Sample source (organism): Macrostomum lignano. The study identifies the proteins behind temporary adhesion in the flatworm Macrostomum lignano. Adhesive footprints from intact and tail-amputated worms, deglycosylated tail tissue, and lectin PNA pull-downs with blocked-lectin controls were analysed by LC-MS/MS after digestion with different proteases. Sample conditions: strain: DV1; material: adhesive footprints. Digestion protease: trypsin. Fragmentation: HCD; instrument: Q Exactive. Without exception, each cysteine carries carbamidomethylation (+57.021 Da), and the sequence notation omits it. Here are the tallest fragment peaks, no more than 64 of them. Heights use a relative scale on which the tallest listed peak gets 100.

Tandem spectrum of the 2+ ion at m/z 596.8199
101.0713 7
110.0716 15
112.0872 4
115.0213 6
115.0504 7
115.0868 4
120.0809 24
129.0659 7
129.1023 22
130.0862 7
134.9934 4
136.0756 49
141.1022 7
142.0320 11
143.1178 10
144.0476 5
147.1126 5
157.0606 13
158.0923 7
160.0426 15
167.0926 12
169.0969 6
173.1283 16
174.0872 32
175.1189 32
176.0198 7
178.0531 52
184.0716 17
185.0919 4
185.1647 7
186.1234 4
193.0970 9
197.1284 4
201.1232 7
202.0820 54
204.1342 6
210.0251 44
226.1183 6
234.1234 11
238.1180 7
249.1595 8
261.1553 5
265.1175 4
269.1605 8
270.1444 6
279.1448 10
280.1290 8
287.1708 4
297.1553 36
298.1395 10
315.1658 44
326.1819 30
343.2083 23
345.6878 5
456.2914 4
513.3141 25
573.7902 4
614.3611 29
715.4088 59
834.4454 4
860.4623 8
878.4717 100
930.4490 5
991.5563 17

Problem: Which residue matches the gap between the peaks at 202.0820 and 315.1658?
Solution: Gap: 113.0838 | Match: leucine or isoleucine (L/I) | Residue mass: 113.0841

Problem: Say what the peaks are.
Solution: y1 = 175.1189, y3 = 343.2083, y4 = 456.2914, y5 = 513.3141, y6 = 614.3611, y7 = 715.4088, y8 = 878.4717, y9 = 991.5563, b2 = 202.0820, b3 = 315.1658, y1-NH3 = 158.0923, y3-NH3 = 326.1819, y8-H2O = 860.4623, b2-H2O = 184.0716, b3-H2O = 297.1553, b3-NH3 = 298.1395, b9-NH3 = 930.4490, a2 = 174.0872, a3 = 287.1708, int(PA-CO) = 141.1022, int(PA) = 169.0969, int(SI-CO) = 173.1283, int(SI) = 201.1232, int(YT) = 265.1175, imm. R-NH3 = 112.0872, imm. Y = 136.0756

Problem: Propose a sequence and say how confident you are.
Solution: NSIYTTGLPAR (0.99)

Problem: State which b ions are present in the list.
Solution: b2 and b3.

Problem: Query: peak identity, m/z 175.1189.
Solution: m/z 175.1189 is identified as y1, representing the last residue (R), charge 1+.